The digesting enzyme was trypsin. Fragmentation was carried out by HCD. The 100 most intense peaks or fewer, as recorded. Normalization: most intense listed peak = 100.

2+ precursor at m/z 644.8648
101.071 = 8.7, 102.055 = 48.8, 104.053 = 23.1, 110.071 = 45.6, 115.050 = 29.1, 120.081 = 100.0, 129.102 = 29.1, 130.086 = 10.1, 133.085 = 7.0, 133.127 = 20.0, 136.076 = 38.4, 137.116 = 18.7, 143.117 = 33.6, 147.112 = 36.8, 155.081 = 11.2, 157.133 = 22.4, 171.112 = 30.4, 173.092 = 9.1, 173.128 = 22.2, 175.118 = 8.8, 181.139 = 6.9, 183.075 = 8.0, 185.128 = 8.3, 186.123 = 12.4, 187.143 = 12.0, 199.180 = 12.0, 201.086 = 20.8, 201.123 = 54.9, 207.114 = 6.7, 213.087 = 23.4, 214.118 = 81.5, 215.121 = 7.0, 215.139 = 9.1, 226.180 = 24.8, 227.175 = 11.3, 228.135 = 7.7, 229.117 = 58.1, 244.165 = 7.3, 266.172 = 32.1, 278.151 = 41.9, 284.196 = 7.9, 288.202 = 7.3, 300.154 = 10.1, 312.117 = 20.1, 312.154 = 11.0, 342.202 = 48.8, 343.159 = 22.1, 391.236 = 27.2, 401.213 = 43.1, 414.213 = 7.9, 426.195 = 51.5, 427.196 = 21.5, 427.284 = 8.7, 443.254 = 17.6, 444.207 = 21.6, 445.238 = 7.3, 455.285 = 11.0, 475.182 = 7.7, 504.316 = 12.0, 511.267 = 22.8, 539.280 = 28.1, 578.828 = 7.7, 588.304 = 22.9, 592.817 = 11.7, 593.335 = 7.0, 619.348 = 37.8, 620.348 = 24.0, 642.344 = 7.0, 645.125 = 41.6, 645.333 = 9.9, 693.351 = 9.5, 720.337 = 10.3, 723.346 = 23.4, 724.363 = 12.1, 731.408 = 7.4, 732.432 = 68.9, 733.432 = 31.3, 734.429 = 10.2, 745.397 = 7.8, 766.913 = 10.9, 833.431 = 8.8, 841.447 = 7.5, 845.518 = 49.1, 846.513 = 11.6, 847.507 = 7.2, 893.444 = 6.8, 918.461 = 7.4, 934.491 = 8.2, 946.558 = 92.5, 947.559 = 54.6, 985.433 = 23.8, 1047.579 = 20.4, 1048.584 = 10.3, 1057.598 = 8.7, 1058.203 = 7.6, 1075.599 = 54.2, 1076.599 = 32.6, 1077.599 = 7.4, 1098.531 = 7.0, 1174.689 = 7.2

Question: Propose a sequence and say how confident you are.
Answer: (+43.01)-AVETLLDLIMK
Conf.: firm, 99%

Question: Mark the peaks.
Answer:
* 147.112 = y1
* 278.151 = y2
* 391.236 = y3
* 504.316 = y4
* 619.348 = y5
* 732.432 = y6
* 845.518 = y7
* 946.558 = y8
* 1075.599 = y9
* 1174.689 = y10
* 115.050 = b1
* 214.118 = b2
* 343.159 = b3
* 444.207 = b4
* 129.102 = y1-18
* 130.086 = y1-17
* 1057.598 = y9-18
* 578.828 = y10-18^2
* 426.195 = b4-18
* 539.280 = b5-18
* 186.123 = a2
* 342.202 = LLD internal
* 455.285 = LLDL internal
* 102.055 = immonium E
* 104.053 = immonium M
* 215.121 = b2 13C
* 427.196 = b4-18 13C
* 620.348 = y5 13C
* 733.432 = y6 13C
* 947.559 = y8 13C
* 1076.599 = y9 13C
* 1077.599 = y9 13C2

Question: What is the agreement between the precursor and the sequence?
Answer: m/z calculated: 644.8627. Resulting error: +3.3 ppm.

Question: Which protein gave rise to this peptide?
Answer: Ras-related protein Rab-27B (RAB27B, O00194), residues 173 to 183.

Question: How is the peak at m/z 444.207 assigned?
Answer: Identity of m/z 444.207: b4 - the first 4 residues (AVET), charge 1+.

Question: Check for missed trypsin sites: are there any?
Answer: Count: 0.